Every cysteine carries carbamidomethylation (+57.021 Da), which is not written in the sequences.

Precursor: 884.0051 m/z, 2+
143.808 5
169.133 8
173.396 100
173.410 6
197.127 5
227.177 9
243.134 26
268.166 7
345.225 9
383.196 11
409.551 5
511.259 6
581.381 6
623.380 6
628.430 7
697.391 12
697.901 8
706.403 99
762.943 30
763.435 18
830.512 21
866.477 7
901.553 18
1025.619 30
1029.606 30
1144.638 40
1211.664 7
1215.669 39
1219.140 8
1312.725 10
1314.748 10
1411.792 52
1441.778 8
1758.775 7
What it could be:
1. LELPVADGAATTALVLGR - 99%
Modified residues: none
Elemental formula: C78H135N21O25
Calculated mass: 1765.9938 Da
Share of listed intensity explained: 62%
Bond coverage: 9 of 17
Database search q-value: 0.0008
From protein: Daunorubicin/doxorubicin resistance ATP-binding protein DrrA (drrA1, A0A0D8FWB1)
Taxon: Ferrimicrobium acidiphilum
Measured neutral mass: 1765.996 Da
Order not shown by the fragments: L1-E2, G8-A9, T11-V15, L16-R18
Assignments: y3 (345.225) | y8 (830.512) | y9 (901.553) | y11 (1029.606) | y12 (1144.638) | y13 (1215.669) | y14 (1314.748) | y15 (1411.792) | y15^2+ (706.403) | y16^2+ (762.943) | b2 (243.134) | b6 (623.380) | b9 (866.477) | y15-H2O^2+ (697.391) | int PVA (268.166) | int PVAD (383.196)
Further peaks fit a co-eluting peptide: ILVETDAPYLAPVPLR (2+), giving b2 (227.177) | y5 (581.381) | y9 (1025.619) | y12 (1312.725) | y13 (1441.778)

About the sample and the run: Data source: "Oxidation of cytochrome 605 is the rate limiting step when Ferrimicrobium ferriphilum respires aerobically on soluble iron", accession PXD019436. Species: Ferrimicrobium acidiphilum DSM 19497. The sample: run type: fraction series; strain: DSM 19497; material: cells; fraction: basic reverse phase fraction 01. Proteolytic enzyme: trypsin. Fragmentation by HCD; spectra measured on Orbitrap Fusion.